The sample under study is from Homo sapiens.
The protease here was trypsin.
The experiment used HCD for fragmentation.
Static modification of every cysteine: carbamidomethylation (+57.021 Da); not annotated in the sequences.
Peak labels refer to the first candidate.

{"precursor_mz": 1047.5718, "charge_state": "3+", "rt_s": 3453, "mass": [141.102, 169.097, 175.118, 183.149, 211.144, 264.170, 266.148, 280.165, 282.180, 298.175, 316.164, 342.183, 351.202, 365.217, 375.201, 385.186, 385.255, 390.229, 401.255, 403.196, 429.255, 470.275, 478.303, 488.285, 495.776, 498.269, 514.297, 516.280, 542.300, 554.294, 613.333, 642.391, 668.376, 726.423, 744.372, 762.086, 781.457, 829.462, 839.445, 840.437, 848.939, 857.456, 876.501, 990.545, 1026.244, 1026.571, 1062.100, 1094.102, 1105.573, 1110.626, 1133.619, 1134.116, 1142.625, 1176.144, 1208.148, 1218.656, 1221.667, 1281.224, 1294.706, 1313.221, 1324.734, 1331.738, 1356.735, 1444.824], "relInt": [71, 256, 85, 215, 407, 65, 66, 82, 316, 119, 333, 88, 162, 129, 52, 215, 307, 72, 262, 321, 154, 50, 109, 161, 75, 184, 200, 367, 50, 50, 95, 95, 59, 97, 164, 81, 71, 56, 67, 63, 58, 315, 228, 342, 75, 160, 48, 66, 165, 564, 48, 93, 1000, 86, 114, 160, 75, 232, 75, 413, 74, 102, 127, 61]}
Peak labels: y1 175.118 | y3 385.255 | y4 514.297 | y5 642.391 | y6^2 390.229 | y7 876.501 | y8 990.545 | y8^2 495.776 | y9 1105.573 | y10 1218.656 | y11 1331.738 | y12 1444.824 | y19^2 1094.102 | y20^2 1142.625 | y21^2 1208.148 | y23^2 1313.221 | y24^2 1356.735 | b2 211.144 | b3 282.180 | b5 516.280 | b6 613.333 | b7 726.423 | b8 857.456 | b12 1221.667 | y19-CH4SO^2 1062.100 | y20-CH4SO^2 1110.626 | y20-H2O^2 1133.619 | y20-NH3^2 1134.116 | y21-CH4SO^2 1176.144 | y24-CH4SO^2 1324.734 | b3-H2O 264.170 | b5-H2O 498.269 | b8-H2O 839.445 | a2 183.149 | a5 488.285 | a8 829.462 | internal PA-CO 141.102 | internal PA 169.097 | internal PPA 266.148 | internal SPL-H2O 280.165 | internal SPL 298.175 | internal PAF 316.164 | internal PLM 342.183 | internal PPAV 365.217 | internal PAFS 403.196 | internal PPAVI 478.303
Call: LPAFSPLMPPAVISQM[Oxidation]LLLDNPHKEPIR
Certainty: 99%
Monoisotopic mass: 3139.6926 Da | Share of listed intensity explained: 81% | Cleavages seen: 20 of 27 | Protein: ADP-ribosylation factor-binding protein GGA2 (GGA2, Q9UJY4) | Organism: Homo sapiens | Order not shown by the fragments: L1-P2, P10-V12, I13-M16, P26-I27